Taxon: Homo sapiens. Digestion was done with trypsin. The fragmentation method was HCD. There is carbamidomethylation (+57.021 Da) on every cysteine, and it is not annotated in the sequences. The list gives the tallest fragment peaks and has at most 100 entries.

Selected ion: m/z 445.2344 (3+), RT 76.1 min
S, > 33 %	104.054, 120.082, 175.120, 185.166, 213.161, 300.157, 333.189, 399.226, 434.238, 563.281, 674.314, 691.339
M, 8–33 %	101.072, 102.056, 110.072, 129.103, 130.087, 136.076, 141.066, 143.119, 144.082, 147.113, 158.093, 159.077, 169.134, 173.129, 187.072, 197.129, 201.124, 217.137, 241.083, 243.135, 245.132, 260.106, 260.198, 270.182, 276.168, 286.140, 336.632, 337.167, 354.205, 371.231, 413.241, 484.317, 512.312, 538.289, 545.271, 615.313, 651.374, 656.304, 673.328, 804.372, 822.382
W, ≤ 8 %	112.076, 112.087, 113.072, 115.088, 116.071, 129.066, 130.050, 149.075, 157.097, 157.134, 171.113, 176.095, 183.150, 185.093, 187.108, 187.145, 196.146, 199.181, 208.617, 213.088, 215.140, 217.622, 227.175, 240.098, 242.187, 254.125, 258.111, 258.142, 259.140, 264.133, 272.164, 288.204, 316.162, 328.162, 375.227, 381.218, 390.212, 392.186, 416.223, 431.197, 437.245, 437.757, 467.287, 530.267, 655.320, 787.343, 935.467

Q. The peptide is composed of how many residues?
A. Peptide length = 12 residues.

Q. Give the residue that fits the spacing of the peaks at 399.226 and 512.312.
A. The distance between the peaks is 113.086, which fits the residue mass of leucine or isoleucine (L/I), 113.084.

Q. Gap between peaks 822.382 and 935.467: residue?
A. The gap is 113.085, which matches leucine or isoleucine (L/I), residue mass 113.084.

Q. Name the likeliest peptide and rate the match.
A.
- LVGEIMQETGTR (99%)

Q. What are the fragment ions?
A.
185.166,a2
434.238,y4
563.281,y5
104.054,Imm-M
175.120,y1
333.189,y3
300.157,internal GEI
691.339,y6
674.314,y6-NH3
213.161,b2
399.226,b4
187.072,internal GE
101.072,Imm-Q
129.103,internal VG-CO
545.271,y5-H2O
102.056,Imm-E
286.140,internal VGE
822.382,y7
159.077,internal TG
158.093,y1-NH3
673.328,y6-H2O
337.167,y6-H2O^2+
371.231,a4
217.137,internal IM-CO
512.312,b5
243.135,internal EI
260.106,internal MQ
484.317,a5
141.066,internal TG-H2O
276.168,y2
245.132,internal IM
270.182,b3
804.372,y7-H2O
215.140,internal EI-CO
157.097,internal VG
316.162,y3-NH3
258.111,internal QE
217.622,y4^2+
259.140,y2-NH3
112.087,Imm-R-NH3
242.187,a3
431.197,internal GEIM
208.617,y4-H2O^2+
381.218,b4-H2O
416.223,y4-H2O
935.467,y8
240.098,internal QE-H2O

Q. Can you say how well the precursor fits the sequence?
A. The theoretical m/z is 445.2309, which gives an error of +8.0 ppm.

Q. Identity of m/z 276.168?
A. Peak m/z 276.168 -> y2: the last 2 residues (TR), charge 1+.